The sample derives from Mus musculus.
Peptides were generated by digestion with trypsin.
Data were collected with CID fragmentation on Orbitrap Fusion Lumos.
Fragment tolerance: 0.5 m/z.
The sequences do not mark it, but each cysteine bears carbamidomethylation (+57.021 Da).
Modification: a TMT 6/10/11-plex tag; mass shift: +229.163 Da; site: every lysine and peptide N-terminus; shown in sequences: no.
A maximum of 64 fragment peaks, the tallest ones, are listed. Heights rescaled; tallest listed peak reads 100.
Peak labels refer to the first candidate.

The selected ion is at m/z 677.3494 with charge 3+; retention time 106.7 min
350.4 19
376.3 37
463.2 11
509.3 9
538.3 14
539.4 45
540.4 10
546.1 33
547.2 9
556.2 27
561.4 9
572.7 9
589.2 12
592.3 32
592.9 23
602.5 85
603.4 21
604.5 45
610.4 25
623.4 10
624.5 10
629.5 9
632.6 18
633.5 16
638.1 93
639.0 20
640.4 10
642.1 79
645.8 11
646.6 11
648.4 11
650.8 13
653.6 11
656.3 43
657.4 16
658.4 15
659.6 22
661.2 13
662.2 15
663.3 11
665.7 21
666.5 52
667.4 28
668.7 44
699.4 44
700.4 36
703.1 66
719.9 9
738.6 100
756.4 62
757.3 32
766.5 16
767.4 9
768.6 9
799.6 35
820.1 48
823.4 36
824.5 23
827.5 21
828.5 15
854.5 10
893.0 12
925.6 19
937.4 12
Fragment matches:
  699.4 y7
  756.4 y8 +G
  827.5 y9 +A
  604.5 y13^2
  538.3 b4
  766.5 b6 +PM
  823.4 b7 +G
  546.1 b10^2 +PP[+15.9949]G
  638.1 b12^2 +LA
  666.5 b13^2 +G
  602.5 b11^2 or y6
  757.3 y8 M+1
  767.4 b6 M+1
  824.5 b7 M+1
Peptide candidates: {"GPPGPMGPP[+15.9949]GLAGPPGESGR": "35%"}
Neutral mass: 2029.026 Da